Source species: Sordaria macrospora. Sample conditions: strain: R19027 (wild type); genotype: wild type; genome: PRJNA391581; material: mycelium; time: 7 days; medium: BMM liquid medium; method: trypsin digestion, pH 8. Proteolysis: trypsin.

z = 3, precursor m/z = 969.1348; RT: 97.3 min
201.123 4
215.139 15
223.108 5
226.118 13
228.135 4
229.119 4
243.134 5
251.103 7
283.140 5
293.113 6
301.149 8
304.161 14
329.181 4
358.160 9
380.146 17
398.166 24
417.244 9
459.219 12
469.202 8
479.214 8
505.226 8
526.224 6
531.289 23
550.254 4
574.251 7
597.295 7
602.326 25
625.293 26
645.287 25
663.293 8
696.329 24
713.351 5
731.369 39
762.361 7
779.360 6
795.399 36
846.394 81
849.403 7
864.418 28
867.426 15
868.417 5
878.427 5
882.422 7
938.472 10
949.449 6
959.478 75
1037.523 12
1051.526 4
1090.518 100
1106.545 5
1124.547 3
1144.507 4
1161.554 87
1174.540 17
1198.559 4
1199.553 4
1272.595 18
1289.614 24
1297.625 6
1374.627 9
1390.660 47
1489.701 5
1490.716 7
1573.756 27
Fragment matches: 304.161 (y2 +ER), 417.244 (y3 +L), 531.289 (y4 +N), 602.326 (y5 +A), 731.369 (y6 +E), 846.394 (y7 +D), 959.478 (y8 +L), 1090.518 (y9 +M), 1161.554 (y10 +A), 1289.614 (y11 +Q), 1390.660 (y12 +T), 243.134 (b2 +EI), 867.426 (b9), 1037.523 (b11 +AV), 1124.547 (b12 +S), 713.351 (y6-H2O), 1272.595 (y11-NH3), 882.422 (y15-H2O^2+), 849.403 (b9-H2O), 1106.545 (b12-H2O), 215.139 (a2), 201.123 (VT internal), 223.108 (SY-CO internal), 226.118 (PQ internal), 228.135 (NL internal), 229.119 (EV internal), 251.103 (SY internal), 283.140 (PQG internal), 293.113 (YE internal), 301.149 (TQA internal), 329.181 (VTQ internal), 358.160 (LDE internal), 380.146 (SYE internal), 398.166 (PQGD internal), 469.202 (PQGDA internal), 479.214 (VSYE internal), 526.224 (PQGDAG internal)
Suggested sequence: EIPQGDAGVAVSYEVTQAMLDEANLER (99%)
Bonds covered: 15 of 26 | Residues the ladder does not order: E1-I2, P3-V9, A10-V11, Y13-V15, E26-R27